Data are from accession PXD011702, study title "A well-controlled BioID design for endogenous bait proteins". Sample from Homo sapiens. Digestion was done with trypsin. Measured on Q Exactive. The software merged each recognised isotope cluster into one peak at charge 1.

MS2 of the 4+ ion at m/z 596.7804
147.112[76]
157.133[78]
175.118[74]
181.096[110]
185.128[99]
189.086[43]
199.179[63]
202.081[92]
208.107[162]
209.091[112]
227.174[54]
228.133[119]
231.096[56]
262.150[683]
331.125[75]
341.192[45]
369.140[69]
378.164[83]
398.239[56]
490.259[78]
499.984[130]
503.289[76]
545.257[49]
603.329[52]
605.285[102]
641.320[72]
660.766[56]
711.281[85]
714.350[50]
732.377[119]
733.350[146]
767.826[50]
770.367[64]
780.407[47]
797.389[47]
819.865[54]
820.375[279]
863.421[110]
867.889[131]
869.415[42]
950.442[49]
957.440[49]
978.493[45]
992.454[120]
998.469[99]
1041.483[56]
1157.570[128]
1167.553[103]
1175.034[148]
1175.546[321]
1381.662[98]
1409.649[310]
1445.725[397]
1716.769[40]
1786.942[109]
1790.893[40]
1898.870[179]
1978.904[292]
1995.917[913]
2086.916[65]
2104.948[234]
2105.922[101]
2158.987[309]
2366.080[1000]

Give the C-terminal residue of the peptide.
R (arginine).

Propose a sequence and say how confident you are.
QPYPSRPPFDNQHSQDLDSR
Reliability: near certain

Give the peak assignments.
175.118: y1 | 208.107: b2-H2O | 209.091: b2-NH3 | 262.150: y2 | 331.125: internal-SQD | 341.192: internal-PSR | 490.259: y4 | 605.285: y5 | 714.350: b12++ | 733.350: y6 | 819.865: y14-NH3++ | 820.375: y7 | 957.440: y8 | 998.469: y17++ | 1167.553: b10-H2O | 1409.649: b12-H2O | 1898.870: y16 | 1978.904: y17-NH3 | 1995.917: y17 | 2104.948: b18-H2O | 2105.922: b18-NH3 | 2158.987: y18

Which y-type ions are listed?
y1, y2, y4, y5, y6, y7, y8, y16, y17 and y18.